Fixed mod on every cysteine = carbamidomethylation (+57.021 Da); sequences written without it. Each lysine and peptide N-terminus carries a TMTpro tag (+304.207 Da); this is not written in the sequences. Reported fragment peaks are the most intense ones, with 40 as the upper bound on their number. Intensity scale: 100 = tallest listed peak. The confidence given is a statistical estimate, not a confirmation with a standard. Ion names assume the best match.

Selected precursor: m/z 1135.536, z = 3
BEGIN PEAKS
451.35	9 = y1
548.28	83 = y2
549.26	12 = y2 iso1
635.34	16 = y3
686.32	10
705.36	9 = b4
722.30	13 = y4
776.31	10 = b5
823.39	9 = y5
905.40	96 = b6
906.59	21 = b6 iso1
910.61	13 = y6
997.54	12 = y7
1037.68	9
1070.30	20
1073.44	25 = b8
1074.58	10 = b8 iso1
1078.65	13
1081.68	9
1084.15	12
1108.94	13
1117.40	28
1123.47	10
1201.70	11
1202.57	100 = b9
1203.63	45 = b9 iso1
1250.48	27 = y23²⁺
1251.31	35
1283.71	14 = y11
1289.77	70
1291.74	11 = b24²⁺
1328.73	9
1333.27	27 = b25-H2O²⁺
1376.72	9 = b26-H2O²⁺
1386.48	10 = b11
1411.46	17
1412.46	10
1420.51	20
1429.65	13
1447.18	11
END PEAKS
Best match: EAAEAEPAEPSS[Phospho]PAAEAEGASASSTSSPK, 0.80 or EAAEAEPAEPS[Phospho]SPAAEAEGASASSTSSPK, 0.10 or EAAEAEPAEPSSPAAEAEGAS[Phospho]ASSTSSPK, 0.05
The peaks do not settle the modification site.
From protein: Myristoylated alanine-rich C-kinase substrate (Marcks, P26645); Residues: 102-130; Protein's organism: Mus musculus; Observed mass: 3403.586 Da

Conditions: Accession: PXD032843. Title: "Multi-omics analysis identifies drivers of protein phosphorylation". Organism of origin: Mus musculus. Sample details: strain: Collaborative Cross strains (mixed in multiplex); material: kidney; treatment: fasted 6 hours; extract: Fe-NTA phosphopeptide enrichment; multiplexed samples: male and female mice of 58 Collaborative Cross strains plus pooled reference. The peptides come from proteins digested with Lys-C. Fragmented by CID. Fragment masses are of low resolution, good to about 0.5 m/z.